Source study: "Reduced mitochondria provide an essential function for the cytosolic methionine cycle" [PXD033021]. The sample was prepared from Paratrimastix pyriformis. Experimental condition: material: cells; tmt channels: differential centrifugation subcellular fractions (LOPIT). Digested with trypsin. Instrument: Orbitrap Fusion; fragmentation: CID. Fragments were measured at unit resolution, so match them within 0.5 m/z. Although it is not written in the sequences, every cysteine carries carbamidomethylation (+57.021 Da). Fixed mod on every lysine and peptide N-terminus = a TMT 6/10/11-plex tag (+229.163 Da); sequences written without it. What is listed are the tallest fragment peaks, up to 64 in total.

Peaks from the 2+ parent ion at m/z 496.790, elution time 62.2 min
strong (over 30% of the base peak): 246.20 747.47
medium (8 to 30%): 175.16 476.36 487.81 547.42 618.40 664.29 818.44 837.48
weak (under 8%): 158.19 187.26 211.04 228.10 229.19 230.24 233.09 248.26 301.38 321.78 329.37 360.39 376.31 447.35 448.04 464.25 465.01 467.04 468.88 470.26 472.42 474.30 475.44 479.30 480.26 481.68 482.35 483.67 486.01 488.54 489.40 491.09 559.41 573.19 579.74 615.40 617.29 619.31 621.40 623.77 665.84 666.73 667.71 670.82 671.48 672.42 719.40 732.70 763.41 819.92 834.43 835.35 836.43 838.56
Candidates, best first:
1. VFAAEAR | 99%
Modifications: only the fixed ones | Elemental formula: C42[13C]4H74N11[15N]O12 | Theoretical neutral mass: 991.5654 Da | Intensity explained: 61% | Bonds covered: 6 of 6 | Protein: Uncharacterized protein (PAPYR_4159, A0ABQ8UP12) | Residues: 309-315 | Observed mass: 991.565 Da
What each peak is: 158.19 is y1-NH3+; 175.16 is y1+; 229.19 is y2-NH3+; 246.20 is y2+; 301.38 is a1+; 329.37 is b1+; 476.36 is b2+; 487.81 is prec-H2O++; 547.42 is b3+; 618.40 is b4+; 619.31 is b4+ isotope; 664.29 is y6+; 747.47 is b5+; 818.44 is b6+